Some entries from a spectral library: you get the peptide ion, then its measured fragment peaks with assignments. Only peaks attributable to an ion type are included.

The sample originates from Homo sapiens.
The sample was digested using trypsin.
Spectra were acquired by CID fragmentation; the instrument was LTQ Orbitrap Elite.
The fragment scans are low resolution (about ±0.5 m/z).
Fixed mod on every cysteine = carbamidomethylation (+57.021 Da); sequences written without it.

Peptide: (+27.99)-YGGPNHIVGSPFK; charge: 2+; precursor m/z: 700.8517
391.23 29 y3
442.71 7 y8^2
478.29 10 y4
499.30 8 b5-H2O
517.27 13 b5
535.37 36 y5
536.32 10 y5 M+1
548.42 20 y10^2
577.08 29 y11^2
605.42 8 y12^2
634.43 39 y6
635.44 15 y6 M+1
654.34 35 b6
655.37 12 b6 M+1
692.09 100 precursor-H2O^2
739.42 10 a7
747.51 24 y7
748.51 9 y7 M+1
767.41 29 b7
768.44 13 b7 M+1
849.52 8 b8-NH3
866.48 38 b8
884.60 15 y8
885.59 9 y8 M+1
923.50 13 b9
992.51 33 b10-H2O
1010.50 20 b10
1095.62 9 y10
1254.67 15 b12
1255.66 8 b12 M+1
Confidence in the match: strong, 90%